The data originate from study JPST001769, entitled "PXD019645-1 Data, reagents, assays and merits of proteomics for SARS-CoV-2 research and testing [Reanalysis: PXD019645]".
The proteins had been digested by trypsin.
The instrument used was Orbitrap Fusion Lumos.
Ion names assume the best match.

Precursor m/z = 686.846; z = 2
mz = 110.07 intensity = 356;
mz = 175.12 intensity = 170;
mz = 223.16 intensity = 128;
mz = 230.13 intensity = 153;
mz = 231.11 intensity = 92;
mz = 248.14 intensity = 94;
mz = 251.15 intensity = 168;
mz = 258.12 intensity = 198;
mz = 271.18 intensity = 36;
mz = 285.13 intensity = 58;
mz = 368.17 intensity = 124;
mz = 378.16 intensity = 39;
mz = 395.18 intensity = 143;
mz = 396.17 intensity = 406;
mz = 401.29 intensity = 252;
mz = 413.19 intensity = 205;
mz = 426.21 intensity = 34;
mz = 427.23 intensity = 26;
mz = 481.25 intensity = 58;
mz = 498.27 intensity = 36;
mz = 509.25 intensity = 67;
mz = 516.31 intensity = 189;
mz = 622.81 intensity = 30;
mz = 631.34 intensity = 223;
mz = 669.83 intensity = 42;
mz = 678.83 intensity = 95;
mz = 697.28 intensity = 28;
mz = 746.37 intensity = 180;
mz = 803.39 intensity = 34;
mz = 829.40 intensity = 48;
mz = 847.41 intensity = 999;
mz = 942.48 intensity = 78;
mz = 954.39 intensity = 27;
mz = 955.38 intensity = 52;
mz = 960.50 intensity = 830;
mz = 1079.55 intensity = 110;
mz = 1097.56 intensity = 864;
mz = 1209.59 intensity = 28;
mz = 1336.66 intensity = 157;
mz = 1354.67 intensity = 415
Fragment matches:
  847.41 y7
  1097.56 y9
  960.50 y8
  396.17 b3-NH3
  110.07 Imm-H
  401.29 y3
  631.34 y5
  413.19 b3
  258.12 b2-H2O
  516.31 y4
  746.37 y6
  175.12 y1
  251.15 internal HL
  395.18 b3-H2O
  223.16 internal HL-CO
  1079.55 y9-H2O
  248.14 a2
  942.48 y8-H2O
  509.25 b4-NH3
  285.13 internal FH
  955.38 b8-NH3
  829.40 y7-H2O
  271.18 y2-NH3
  622.81 y10++
  954.39 b8-H2O
Suggested sequence: QFHLTDDDLLR (confidence 0.99)
Chemical formula: C60H93N17O20
Theoretical neutral mass: 1371.6783 Da
Intensity explained: 81%
Bond coverage: 9 of 10
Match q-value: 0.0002
Order not fixed by the main ion series: none